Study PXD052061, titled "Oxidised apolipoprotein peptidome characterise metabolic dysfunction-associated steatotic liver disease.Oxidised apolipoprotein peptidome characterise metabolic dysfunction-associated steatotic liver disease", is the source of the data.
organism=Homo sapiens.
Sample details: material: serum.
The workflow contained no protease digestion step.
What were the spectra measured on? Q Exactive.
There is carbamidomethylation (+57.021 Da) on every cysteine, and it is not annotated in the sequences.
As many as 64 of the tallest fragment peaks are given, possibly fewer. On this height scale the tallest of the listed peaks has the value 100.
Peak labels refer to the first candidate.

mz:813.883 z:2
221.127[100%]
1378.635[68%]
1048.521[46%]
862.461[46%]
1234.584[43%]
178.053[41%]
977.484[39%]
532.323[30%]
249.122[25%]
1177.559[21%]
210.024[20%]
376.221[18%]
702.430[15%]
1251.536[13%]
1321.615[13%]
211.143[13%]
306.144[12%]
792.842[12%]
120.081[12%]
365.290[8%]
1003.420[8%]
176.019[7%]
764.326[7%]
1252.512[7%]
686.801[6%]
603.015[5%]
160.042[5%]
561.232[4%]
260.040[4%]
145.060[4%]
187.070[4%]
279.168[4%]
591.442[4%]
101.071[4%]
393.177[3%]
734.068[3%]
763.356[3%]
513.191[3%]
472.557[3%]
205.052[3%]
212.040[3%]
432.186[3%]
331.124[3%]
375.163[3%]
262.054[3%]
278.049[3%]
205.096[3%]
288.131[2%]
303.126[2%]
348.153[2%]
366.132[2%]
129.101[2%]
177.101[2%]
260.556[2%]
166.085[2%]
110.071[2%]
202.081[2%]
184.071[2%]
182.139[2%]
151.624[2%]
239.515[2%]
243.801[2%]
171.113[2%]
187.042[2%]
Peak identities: 166.09 y1 +F | 279.17 y2 +L | 376.22 y3 +P | 532.32 y4 +R | 702.43 y6 +GL | 862.46 y7 +C | 977.48 y8 +D | 1048.52 y9 +A | 1177.56 y10 +E | 1234.58 y11 +G | 1321.62 y12 +S | 1378.64 y13 +G | 763.36 y14++ +F | 249.12 b2 +TF | 306.14 b3 +G | 393.18 b4 +S | 1251.54 b12 | 288.13 b3-H2O | 375.16 b4-H2O | 432.19 b5-H2O | 561.23 b6-H2O | 221.13 a2 | 145.06 internal GS | 171.11 internal GL | 177.10 internal FG-CO | 184.07 internal GSG-H2O | 187.07 internal GE | 202.08 internal GSG | 205.10 internal FG | 211.14 internal PL | 331.12 internal GSGE | 120.08 immonium F
Match: TFGSGEADCGLRPLF
Confidence: high
PTMs: only the fixed ones
Calculated monoisotopic mass: 1625.7508 Da
Matched intensity: 76%
From protein: Prothrombin (F2, P00734)
Position in protein: 328-342
Protein's organism: Homo sapiens
Residues whose order the peaks leave open: G10-L11